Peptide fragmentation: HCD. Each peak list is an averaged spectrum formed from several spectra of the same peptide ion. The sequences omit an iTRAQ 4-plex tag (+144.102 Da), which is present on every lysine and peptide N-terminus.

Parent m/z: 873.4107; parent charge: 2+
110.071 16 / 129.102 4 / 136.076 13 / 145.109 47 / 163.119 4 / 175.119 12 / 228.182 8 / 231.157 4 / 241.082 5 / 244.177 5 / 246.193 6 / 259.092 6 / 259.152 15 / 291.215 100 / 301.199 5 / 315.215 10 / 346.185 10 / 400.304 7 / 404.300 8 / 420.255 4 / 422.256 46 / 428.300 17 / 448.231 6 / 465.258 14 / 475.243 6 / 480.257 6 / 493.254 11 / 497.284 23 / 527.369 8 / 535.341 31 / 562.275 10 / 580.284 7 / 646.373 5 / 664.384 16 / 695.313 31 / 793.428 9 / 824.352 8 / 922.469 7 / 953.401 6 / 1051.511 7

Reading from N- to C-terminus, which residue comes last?
Lysine, written K.

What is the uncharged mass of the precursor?
The value is 1744.807 Da, the product of (m/z − 1.00728) and 2.

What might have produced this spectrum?
NSFSDEEEELMK
Assignment confidence: very high, 99%
Could also be: none

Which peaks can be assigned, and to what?
145.11 (cleaved tag) | 231.16 (a1+) | 241.08 (EE-H2O internal) | 259.09 (EE internal) | 259.15 (b1+) | 291.22 (y1+) | 346.19 (b2+) | 422.26 (y2+) | 465.26 (a3+) | 475.24 (b3-H2O+) | 493.25 (b3+) | 535.34 (y3+) | 562.28 (b4-H2O+) | 580.28 (b4+) | 646.37 (y4-H2O+) | 664.38 (y4+) | 695.31 (b5+) | 793.43 (y5+) | 824.35 (b6+) | 922.47 (y6+) | 953.40 (b7+) | 1051.51 (y7+)

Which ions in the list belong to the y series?
y1, y2, y3, y4, y5, y6 and y7.